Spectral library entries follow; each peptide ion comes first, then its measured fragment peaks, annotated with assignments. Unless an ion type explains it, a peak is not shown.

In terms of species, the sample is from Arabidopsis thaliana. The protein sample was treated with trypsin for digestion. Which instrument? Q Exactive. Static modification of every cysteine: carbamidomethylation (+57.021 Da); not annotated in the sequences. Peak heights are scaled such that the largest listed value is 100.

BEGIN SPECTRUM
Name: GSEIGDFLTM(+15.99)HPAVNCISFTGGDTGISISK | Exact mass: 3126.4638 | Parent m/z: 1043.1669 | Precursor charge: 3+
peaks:
120.082;20 [Imm-F] 127.051;37 [b2-H2O]
129.103;13 [y1-H2O] 145.061;18 [b2]
147.114;11 [y1] 197.129;9 [int. LT-H2O]
215.140;9 [int. LT] 234.146;31 [y2]
243.134;13 [int. EI] 256.094;88 [b3-H2O]
274.104;69 [b3] 275.081;13 [int. NC]
331.126;10 [int. TGGD] 347.231;9 [y3]
359.197;12 [a4] 387.191;14 [b4]
434.263;58 [y4] 541.229;13 [b6-H2O]
604.372;19 [y6] 688.289;11 [b7-H2O]
705.418;40 [y7] 706.299;10 [b7]
819.381;14 [b8] 877.466;24 [y9]
934.490;84 [y10] 962.477;9 [y19^2]
1035.535;68 [y11] 1182.605;35 [y12]
1251.615;10 [y13-H2O] 1269.638;100 [y13]
1339.149;11 [y26-CH4SO^2] 1371.173;15 [y26^2]
1382.709;18 [y14] 1471.685;11 [b14]
1472.683;15 [b14 iso1] 1542.733;10 [y15]
1656.797;13 [y16] 1923.970;26 [y19]
END SPECTRUM
Estimated confidence: 0.99

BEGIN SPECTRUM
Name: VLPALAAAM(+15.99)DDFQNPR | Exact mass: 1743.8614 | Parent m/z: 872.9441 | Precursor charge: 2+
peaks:
120.082;100 [Imm-F] 158.094;18 [y1-NH3]
175.120;96 [y1] 185.166;58 [a2]
213.162;31 [b2] 256.167;19 [int. ALA]
272.173;70 [y2] 282.183;86 [int. LPA]
353.220;69 [int. PALA] 381.253;34 [b4]
386.217;26 [y3] 424.258;31 [int. PALAA]
514.275;66 [y4] 661.348;38 [y5]
766.866;19 [y14^2] 767.368;26 [y14^2 iso1]
776.381;31 [y6] 1038.429;36 [y8]
1045.480;59 [y9-CH4SO] 1109.484;67 [y9]
1116.514;71 [y10-CH4SO] 1180.513;59 [y10]
1187.555;60 [y11-CH4SO] 1251.553;59 [y11]
END SPECTRUM
Estimated confidence: 0.99